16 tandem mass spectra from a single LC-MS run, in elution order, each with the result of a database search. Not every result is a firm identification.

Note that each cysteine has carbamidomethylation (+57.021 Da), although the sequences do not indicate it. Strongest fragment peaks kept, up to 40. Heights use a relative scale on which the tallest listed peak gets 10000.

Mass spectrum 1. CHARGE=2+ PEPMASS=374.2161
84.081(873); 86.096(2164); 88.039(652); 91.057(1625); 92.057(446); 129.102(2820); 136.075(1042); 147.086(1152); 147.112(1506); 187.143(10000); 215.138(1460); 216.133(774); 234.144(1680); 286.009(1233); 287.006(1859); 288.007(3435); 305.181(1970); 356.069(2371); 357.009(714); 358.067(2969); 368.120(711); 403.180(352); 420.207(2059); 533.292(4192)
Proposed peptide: TLIDASK
Confidence: confident, 98%
Molecular formula: C32H58N8O12
Calculated monoisotopic mass: 746.4174 Da
Bond coverage: 5 of 6
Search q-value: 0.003
Protein match: Universal stress protein MSMEG_3950/MSMEI_3859 (MSMEG_3950, A0QZA1)
Neutral mass: 746.418 Da
Fragment matches: a2 (187.143) | y5 (533.292) | y1-H2O (129.102) | imm L/I (86.096) | y4 (420.207) | y3 (305.181) | y2 (234.144) | y1 (147.112) | b2 (215.138) | imm K-NH3 (84.081) | y2-H2O (216.133) | imm D (88.039) | y4-NH3 (403.180)

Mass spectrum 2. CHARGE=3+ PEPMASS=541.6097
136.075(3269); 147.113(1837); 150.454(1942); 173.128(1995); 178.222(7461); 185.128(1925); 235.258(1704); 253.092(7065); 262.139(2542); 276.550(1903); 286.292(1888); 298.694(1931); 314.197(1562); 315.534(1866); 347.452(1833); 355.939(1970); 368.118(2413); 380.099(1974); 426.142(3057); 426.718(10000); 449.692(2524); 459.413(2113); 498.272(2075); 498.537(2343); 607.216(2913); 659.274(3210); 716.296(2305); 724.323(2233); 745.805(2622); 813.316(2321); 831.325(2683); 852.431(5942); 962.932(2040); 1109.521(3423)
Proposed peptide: VTEAIAADPAADHSVR
Confidence: tentative, 60%
Not ruled out: none of these [tentative, 40%]
Neutral mass: 1621.807 Da
Fragment matches: y8²⁺ (426.718) | y8 (852.431) | y11 (1109.521) | y4 (498.272) | a2 (173.128)

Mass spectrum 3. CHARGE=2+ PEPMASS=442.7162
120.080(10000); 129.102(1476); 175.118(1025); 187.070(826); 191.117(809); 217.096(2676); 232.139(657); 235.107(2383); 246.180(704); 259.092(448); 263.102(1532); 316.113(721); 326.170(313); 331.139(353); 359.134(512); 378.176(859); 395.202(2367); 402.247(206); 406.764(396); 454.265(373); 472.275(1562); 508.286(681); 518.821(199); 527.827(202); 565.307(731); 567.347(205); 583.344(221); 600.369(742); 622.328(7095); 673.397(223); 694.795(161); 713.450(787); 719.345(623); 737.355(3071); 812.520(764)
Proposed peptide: FDGGIYGR
Confidence: confident, 99%
Molecular formula: C40H57N11O12
Calculated monoisotopic mass: 883.4188 Da
Bond coverage: 7 of 7
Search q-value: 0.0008
Protein match: Cytosine/purine/uracil/thiamine/allantoin permease family protein (MSMEG_1683, A0QT21)
Neutral mass: 883.418 Da
Fragment matches: imm F (120.080) | y6 (622.328) | y7 (737.355) | a2 (235.107) | y3 (395.202) | b2 (263.102) | y1 (175.118) | y3-NH3 (378.176) | y5 (565.307) | y4 (508.286) | y2 (232.139) | y7-H2O (719.345) | b4-H2O (359.134)
Probable second peptide in the scan: SGEEIVLKPEVK/3 at m/z 443.25, with y2 (246.180) | y4 (472.275) | y5 (600.369) | y6 (713.450) | y7 (812.520)

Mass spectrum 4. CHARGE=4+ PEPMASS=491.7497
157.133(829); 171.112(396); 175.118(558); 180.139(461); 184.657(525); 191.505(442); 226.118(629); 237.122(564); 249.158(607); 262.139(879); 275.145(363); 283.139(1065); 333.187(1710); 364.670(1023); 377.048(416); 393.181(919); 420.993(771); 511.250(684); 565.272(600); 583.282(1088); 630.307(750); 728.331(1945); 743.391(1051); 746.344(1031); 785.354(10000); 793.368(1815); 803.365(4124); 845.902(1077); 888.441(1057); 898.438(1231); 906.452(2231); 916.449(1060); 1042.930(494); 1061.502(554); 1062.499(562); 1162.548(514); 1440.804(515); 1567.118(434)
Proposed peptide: AALGDDKLTYLGYSYGTR
Confidence: fairly confident, 90%
Molecular formula: C88H134N22O29
Calculated monoisotopic mass: 1962.9687 Da
Bond coverage: 6 of 17
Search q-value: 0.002
Protein match: Tripeptidyl-peptidase B Serine peptidase MEROPS family S33 (MSMEI_4195, I7G4U3)
Neutral mass: 1962.970 Da
Fragment matches: y7-H2O (785.354) | y7 (803.365) | y6-H2O (728.331) | y3 (333.187) | y8-H2O (898.438) | y5 (583.282) | y15-H2O²⁺ (845.902) | y5-H2O²⁺ (283.139) | y8 (916.449) | y6 (746.344) | y6-H2O²⁺ (364.670) | y7-H2O²⁺ (393.181) | y5-H2O (565.272) | y9-H2O iso1 (1062.499) | y1 (175.118) | y9-H2O (1061.502) | y10-H2O (1162.548) | internal LG (171.112)

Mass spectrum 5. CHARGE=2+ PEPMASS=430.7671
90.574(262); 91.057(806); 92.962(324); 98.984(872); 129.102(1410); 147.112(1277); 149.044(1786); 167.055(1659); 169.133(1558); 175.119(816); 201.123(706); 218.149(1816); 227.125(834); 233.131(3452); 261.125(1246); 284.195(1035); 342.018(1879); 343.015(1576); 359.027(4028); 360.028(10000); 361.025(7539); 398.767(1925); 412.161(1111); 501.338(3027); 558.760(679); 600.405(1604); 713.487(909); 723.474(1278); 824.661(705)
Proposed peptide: M[+15.9949]LVGLLAK
Confidence: confident, 99%
Molecular formula: C39H73N9O10S
Calculated monoisotopic mass: 859.5201 Da
Bond coverage: 5 of 7
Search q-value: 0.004
Neutral mass: 859.520 Da
Fragment matches: a2 (233.131) | y5 (501.338) | precursor-CH4SO²⁺ (398.767) | y2 (218.149) | y6 (600.405) | y1-H2O (129.102) | y1 (147.112) | b2 (261.125) | internal GLL (284.195) | y7 (713.487) | y2-NH3 (201.123)

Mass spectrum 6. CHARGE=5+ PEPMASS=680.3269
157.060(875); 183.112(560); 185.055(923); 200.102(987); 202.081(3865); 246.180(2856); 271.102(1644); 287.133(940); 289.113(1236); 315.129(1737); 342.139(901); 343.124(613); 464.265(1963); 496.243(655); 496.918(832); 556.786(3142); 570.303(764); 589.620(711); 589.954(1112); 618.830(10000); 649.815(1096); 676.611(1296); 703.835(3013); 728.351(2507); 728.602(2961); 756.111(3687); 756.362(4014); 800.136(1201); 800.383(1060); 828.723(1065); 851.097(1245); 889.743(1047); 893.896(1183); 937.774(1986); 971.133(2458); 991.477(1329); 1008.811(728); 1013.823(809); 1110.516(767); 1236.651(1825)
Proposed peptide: SNSAQVTDIEQNKTDFMHDPPDADRLPEVK
Confidence: fairly confident, 90%
Molecular formula: C143H225N41O53S
Calculated monoisotopic mass: 3396.5892 Da
Bond coverage: 9 of 29
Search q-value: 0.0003
Protein match: Extracellular solute-binding protein, family protein 5, putative (MSMEG_0643, A0QQ65)
Neutral mass: 3396.598 Da
Fragment matches: y11²⁺ (618.830) | b2 (202.081) | y2 (246.180) | y24³⁺ (937.774) | y8²⁺ (464.265) | y11 (1236.651) | b3-H2O (271.102) | b3 (289.113) | y15³⁺ iso1 (589.954) | internal AQ (200.102) | internal SAQ (287.133) | b2-NH3 (185.055) | b4-H2O (342.139) | y13³⁺ (496.918) | y10²⁺ (570.303) | y15³⁺ (589.620) | b4-NH3 (343.124)

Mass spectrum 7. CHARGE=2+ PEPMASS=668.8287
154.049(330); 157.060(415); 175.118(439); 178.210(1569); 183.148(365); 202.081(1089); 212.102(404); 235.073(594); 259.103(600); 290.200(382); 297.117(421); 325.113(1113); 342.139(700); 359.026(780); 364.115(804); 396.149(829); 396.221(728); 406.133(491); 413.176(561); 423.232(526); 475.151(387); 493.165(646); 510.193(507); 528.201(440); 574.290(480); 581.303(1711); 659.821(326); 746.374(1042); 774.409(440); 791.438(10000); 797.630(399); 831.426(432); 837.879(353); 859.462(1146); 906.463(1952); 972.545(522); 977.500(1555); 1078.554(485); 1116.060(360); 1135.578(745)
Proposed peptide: SNGTADPLGTFTR
Confidence: confident, 99%
Molecular formula: C56H89N17O21
Calculated monoisotopic mass: 1335.6419 Da
Bond coverage: 8 of 12
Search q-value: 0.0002
Protein match: Conserved transmembrane protein (MSMEI_4373, I7G5A6)
Neutral mass: 1335.643 Da
Fragment matches: y7 (791.438) | y8 (906.463) | y5 (581.303) | y9 (977.500) | b2 (202.081) | y11 (1135.578) | y7²⁺ (396.221) | b4-H2O (342.139) | b3 (259.103) | b5-H2O (413.176) | y3 (423.232) | y10 (1078.554) | b6-H2O (528.201) | y7-NH3 (774.409) | y1 (175.118) | precursor-H2O²⁺ (659.821)

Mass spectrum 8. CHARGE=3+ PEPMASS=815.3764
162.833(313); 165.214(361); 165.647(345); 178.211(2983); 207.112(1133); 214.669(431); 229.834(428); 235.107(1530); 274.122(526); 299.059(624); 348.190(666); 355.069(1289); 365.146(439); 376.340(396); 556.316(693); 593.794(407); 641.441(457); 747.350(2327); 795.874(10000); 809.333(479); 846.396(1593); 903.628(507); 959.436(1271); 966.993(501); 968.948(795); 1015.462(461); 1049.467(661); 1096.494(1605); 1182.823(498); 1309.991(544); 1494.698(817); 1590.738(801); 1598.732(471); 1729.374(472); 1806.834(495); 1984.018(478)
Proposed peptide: AYLCSSATPPGSGVHGMSGFYAAR
Confidence: fairly confident, 90%
Molecular formula: C106H158N30O33S2
Calculated monoisotopic mass: 2443.1049 Da
Bond coverage: 8 of 23
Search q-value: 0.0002
Protein match: P49 protein (MSMEG_2377, A0QUY1)
Neutral mass: 2443.107 Da
Fragment matches: y16²⁺ (795.874) | y15²⁺ (747.350) | y10 (1096.494) | y17²⁺ (846.396) | b2 (235.107) | y9 (959.436) | a2 (207.112) | y16 (1590.738) | y20²⁺ (968.948) | b3 (348.190) | internal LC (274.122)

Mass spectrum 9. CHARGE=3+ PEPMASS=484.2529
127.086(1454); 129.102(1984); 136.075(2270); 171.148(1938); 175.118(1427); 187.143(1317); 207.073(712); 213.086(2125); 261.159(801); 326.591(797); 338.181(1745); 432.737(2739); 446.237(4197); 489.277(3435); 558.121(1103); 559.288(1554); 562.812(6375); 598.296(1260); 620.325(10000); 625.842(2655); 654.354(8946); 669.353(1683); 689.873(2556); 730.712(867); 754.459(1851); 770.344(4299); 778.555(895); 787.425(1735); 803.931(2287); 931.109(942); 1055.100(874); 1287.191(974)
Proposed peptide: GGPDFILEQYRR
Confidence: fairly confident, 90%
Molecular formula: C65H99N19O19
Calculated monoisotopic mass: 1449.7365 Da
Bond coverage: 6 of 11
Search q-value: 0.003
Protein match: Cytochrome P450 CYP136 (cyp136, I7F7B7)
Neutral mass: 1449.737 Da
Fragment matches: y9²⁺ (620.325) | y8²⁺ (562.812) | y10³⁺ (446.237) | y7²⁺ (489.277) | y6²⁺ (432.737) | imm Y (136.075) | y1 (175.118)

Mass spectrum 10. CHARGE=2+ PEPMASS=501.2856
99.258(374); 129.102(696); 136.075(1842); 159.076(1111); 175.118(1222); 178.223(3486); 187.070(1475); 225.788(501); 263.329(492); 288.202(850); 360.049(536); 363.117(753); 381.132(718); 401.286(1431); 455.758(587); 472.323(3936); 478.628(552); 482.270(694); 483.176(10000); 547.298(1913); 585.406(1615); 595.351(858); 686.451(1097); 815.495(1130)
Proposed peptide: ADETLALIR
Confidence: confident, 99%
Molecular formula: C43H76N12O15
Calculated monoisotopic mass: 1000.5553 Da
Bond coverage: 7 of 8
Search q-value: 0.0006
Neutral mass: 1000.557 Da
Fragment matches: y4 (472.323) | y5 (585.406) | b2 (187.070) | y3 (401.286) | y1 (175.118) | y7 (815.495) | a2 (159.076) | y6 (686.451) | y2 (288.202)

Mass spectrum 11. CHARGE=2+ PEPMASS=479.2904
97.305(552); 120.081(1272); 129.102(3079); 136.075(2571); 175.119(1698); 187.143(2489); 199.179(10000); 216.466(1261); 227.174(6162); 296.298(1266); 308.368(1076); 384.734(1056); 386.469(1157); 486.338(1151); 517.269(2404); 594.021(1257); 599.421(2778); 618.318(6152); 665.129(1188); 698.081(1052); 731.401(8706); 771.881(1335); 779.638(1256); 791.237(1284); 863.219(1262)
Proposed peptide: LIITGLGDR
Confidence: confident, 98%
Molecular formula: C42H76N12O13
Calculated monoisotopic mass: 956.5655 Da
Bond coverage: 4 of 8
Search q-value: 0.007
Protein match: AB hydrolase-1 domain-containing protein (MSMEG_0625, A0QQ49)
Neutral mass: 956.566 Da
Fragment matches: a2 (199.179) | y7 (731.401) | b2 (227.174) | y6 (618.318) | y5 (517.269) | y1 (175.119)

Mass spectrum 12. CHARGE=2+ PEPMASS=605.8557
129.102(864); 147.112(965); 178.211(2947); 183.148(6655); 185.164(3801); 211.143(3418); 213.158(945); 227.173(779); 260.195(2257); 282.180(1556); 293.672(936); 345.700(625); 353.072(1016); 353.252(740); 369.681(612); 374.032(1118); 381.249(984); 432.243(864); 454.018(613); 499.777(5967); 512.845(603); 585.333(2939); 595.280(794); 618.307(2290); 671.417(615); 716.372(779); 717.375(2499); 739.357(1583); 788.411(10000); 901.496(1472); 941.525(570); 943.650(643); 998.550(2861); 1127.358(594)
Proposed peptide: IVPIAVADGDIK
Confidence: confident, 99%
Molecular formula: C55H95N13O17
Calculated monoisotopic mass: 1209.6969 Da
Bond coverage: 8 of 11
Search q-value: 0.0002
Protein match: Putative aliphatic sulfonates-binding protein (MSMEI_0535, I7G200)
Neutral mass: 1209.697 Da
Fragment matches: y8 (788.411) | internal PI-CO (183.148) | y10²⁺ (499.777) | a2 (185.164) | internal PI (211.143) | y10 (998.550) | y7 (717.375) | y6 (618.307) | y2 (260.195) | internal PIA (282.180) | y9 (901.496) | internal VPIA (381.249) | y1 (147.112) | b2 (213.158) | y1-H2O (129.102) | y4 (432.243)

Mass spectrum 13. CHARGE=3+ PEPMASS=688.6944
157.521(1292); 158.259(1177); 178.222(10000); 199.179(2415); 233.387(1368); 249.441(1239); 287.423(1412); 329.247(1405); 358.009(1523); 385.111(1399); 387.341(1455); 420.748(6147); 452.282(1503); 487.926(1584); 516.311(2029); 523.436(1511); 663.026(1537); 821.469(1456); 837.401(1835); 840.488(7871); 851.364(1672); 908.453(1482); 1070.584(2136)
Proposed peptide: LIFENDYVTEPQVAAQVK
Confidence: tentative, 60%
Not ruled out: none of these [tentative, 40%]
Neutral mass: 2063.061 Da
Fragment matches: y8 (840.488) | y8²⁺ (420.748) | a2 (199.179) | y10 (1070.584) | y5 (516.311) | y15-NH3²⁺ (837.401)

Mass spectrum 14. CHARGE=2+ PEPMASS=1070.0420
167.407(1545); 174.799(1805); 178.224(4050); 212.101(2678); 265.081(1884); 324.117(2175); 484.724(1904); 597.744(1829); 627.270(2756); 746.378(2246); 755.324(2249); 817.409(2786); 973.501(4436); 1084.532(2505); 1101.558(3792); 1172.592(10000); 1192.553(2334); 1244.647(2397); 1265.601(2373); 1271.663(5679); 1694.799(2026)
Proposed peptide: NPESQAQLVAQGVAEQLSNR
Confidence: fairly confident, 90%
Molecular formula: C88H147N29O33
Calculated monoisotopic mass: 2138.0716 Da
Bond coverage: 9 of 19
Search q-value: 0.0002
Protein match: Small ribosomal subunit protein uS3 (rpsC, A0QSD7)
Neutral mass: 2138.069 Da
Fragment matches: y11 (1172.592) | y12 (1271.663) | y9 (973.501) | y10 (1101.558) | y7 (817.409) | b6 (627.270) | b2 (212.101) | y10-NH3 (1084.532) | b7 (755.324) | y6 (746.378) | b3-NH3 (324.117)

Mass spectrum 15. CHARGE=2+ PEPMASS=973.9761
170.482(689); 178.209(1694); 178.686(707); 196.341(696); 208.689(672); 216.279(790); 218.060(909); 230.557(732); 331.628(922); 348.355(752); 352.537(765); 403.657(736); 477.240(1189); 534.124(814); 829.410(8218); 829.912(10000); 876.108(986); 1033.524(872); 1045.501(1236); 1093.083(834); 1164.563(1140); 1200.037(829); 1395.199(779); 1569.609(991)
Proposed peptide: STTPPALDMGSILADTSNR
Confidence: tentative, 60%
Not ruled out: none of these [tentative, 40%]
Neutral mass: 1945.938 Da
Fragment matches: y16²⁺ iso1 (829.912) | y16²⁺ (829.410) | y4 (477.240) | y11 (1164.563) | y10 (1033.524)

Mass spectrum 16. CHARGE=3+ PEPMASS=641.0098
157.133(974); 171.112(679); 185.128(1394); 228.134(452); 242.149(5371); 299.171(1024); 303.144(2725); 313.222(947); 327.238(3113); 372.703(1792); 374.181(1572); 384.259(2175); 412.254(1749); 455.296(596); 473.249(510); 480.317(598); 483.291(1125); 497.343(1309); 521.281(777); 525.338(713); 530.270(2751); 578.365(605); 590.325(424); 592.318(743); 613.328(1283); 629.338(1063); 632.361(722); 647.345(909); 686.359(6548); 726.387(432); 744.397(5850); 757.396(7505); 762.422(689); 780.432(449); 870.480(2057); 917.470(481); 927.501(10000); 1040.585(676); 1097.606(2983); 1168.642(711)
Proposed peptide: AVAVQLGYDFLPGTTVNR
Confidence: fairly confident, 90%
Molecular formula: C87H137N23O26
Calculated monoisotopic mass: 1920.0105 Da
Bond coverage: 6 of 17
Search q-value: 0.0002
Protein match: Beta-ketoadipyl CoA thiolase (MSMEG_5273, A0R2Y1)
Neutral mass: 1920.008 Da
Fragment matches: y7 (744.397) | b3 (242.149) | y7²⁺ (372.703) | internal AVQL (412.254) | y6-H2O (629.338) | internal AVQ (299.171) | y6 (647.345) | b2 (171.112) | b9 (917.470) | y7-H2O (726.387) | y5 (590.325)

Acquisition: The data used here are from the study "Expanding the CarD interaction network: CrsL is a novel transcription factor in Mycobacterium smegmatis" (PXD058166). The biological source of the sample is Mycolicibacterium smegmatis. Experimental condition: material: cells; genotype: wild type (untagged); time: stationary phase (24 h); medium: Middlebrook 7H9 with 0.2% glycerol and 0.05% Tween 80; extract: anti-FLAG immunoprecipitation eluate. Proteolysis: trypsin. Fragmentation was carried out by HCD, with Orbitrap Fusion Lumos as the instrument.